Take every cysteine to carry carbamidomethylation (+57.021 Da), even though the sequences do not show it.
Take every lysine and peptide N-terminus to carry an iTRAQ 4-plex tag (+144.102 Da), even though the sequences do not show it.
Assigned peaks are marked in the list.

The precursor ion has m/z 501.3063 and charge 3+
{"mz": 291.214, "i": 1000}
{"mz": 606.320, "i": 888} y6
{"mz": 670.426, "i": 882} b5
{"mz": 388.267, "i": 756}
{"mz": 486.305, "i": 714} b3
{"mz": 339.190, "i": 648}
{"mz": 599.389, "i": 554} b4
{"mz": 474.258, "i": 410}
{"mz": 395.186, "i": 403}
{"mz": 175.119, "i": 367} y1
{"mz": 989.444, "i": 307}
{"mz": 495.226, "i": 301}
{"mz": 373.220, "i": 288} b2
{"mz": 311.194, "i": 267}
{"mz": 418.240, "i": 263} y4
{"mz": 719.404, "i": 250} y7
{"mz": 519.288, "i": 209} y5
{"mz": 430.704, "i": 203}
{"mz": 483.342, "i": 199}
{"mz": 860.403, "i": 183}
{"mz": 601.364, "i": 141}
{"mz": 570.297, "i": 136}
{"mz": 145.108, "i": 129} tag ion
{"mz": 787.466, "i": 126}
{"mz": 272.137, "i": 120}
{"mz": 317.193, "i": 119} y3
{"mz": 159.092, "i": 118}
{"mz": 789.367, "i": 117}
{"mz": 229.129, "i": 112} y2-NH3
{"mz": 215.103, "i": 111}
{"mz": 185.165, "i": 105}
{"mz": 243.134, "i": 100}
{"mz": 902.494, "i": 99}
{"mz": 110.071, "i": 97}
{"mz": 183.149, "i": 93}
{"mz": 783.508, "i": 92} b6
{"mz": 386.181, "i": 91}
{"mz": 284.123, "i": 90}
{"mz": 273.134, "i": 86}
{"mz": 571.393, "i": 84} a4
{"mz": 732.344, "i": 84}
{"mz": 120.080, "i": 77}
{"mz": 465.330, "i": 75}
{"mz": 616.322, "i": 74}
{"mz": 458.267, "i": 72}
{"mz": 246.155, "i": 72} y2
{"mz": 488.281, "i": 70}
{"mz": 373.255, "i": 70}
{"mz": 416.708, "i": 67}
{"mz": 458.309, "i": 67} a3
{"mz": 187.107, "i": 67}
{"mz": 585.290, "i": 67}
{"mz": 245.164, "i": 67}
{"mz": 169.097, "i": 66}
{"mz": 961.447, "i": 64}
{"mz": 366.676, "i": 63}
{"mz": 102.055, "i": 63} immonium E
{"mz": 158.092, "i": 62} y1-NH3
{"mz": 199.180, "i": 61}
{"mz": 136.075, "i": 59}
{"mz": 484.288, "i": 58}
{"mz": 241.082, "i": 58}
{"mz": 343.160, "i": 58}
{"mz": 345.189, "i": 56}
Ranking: {"VELIALISTTAAR": "99%"}
Mass error: -1.8 ppm; Intensity explained: 41%; Backbone bonds with an ion: 11 of 12; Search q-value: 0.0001; Observed mass: 1500.897 Da

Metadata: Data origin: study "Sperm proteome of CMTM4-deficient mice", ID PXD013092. Source species: Mus musculus. The proteins were cleaved with trypsin. Analysis was carried out on Q Exactive.